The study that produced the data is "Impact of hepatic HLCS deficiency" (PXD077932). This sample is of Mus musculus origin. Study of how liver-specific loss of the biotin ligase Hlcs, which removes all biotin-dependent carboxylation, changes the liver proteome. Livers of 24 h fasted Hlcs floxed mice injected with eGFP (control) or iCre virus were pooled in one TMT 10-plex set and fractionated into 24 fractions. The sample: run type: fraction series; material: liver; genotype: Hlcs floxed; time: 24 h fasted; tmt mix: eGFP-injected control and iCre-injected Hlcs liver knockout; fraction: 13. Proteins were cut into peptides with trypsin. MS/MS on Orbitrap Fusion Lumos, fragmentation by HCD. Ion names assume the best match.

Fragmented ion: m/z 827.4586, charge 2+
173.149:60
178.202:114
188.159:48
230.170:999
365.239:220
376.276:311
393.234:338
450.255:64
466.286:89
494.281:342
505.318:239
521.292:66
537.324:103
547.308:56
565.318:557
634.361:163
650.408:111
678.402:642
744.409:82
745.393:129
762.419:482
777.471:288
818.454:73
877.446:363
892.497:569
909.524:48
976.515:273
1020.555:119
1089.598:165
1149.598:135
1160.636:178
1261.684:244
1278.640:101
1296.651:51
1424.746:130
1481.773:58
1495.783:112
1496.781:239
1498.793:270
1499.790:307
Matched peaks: y_1+ at 376.28; y_2+ at 505.32; y_3+ at 634.36; y_4+ at 762.42; y_5+ at 877.45; y_6+ at 976.52; y_7+ at 1089.60; y_8+ at 1160.64; y_9+ at 1261.68; b_1+ at 393.23; b_2+ at 494.28; b_3+ at 565.32; b_4+ at 678.40; b_5+ at 777.47; b_6+ at 892.50; b_7+ at 1020.56; b_8+ at 1149.60; b_9+ at 1278.64; y_4-H2O+ at 744.41; y_4-NH3+ at 745.39; b_3-H2O+ at 547.31; a_1+ at 365.24; a_2+ at 466.29; a_3+ at 537.32; a_4+ at 650.41; p-H2O++ at 818.45; cleaved tag at 230.17
Top candidate: [TMT6plex]-YTALVDQEEK[TMT6plex]
Confidence: 99%
Formula: C68[13C]8H122N14[15N]2O24 | Monoisotopic mass: 1652.9027 Da | Error: -0.0 ppm | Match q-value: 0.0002 | Source protein: ATP synthase peripheral stalk subunit d, mitochondrial (Atp5pd, Q9DCX2) | Protein's organism: Mus musculus | Measured neutral mass: 1652.903 Da | Order taken from the database: none